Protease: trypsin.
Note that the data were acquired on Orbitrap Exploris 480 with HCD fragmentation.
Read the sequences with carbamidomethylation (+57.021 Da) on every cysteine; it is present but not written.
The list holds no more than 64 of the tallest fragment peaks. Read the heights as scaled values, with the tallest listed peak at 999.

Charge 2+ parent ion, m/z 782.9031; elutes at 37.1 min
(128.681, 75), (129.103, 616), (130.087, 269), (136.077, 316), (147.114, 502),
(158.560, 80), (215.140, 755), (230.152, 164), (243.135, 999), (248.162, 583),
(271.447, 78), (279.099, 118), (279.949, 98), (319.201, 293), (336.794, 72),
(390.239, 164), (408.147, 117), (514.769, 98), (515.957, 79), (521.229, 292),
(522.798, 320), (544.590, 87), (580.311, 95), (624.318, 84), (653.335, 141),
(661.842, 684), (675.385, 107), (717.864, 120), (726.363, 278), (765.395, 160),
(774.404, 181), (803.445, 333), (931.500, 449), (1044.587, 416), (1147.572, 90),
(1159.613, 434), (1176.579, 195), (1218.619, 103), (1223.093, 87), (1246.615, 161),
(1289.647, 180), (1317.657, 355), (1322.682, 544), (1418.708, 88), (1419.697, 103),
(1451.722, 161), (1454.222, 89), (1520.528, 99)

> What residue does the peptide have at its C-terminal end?
It is lysine (K).

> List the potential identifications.
LEYDLQQREAATK, almost certain

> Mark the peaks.
129.103,y(1)-18
130.087,y(1)-17
136.077,immonium Y
147.114,y(1)
215.140,a(2)
230.152,y(2)-18
243.135,b(2)
248.162,y(2)
279.099,int YD
319.201,y(3)
390.239,y(4)
408.147,int EYD
514.769,b(8)-18^2
521.229,b(4)
522.798,y(9)^2
580.311,y(10)^2
653.335,y(11)-17^2
661.842,y(11)^2
675.385,y(6)
726.363,y(12)^2
774.404,prec-17^2
803.445,y(7)
931.500,y(8)
1044.587,y(9)
1159.613,y(10)
1218.619,a(10)
1246.615,b(10)
1317.657,b(11)
1322.682,y(11)
1418.708,b(12)
1451.722,y(12)

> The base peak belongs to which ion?
The peak at m/z 243.135 is the ion b(2), which here means the first 2 residues (LE), charge 1+.

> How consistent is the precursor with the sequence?
Compared with the calculated m/z (782.9019), the error amounts to +1.5 ppm.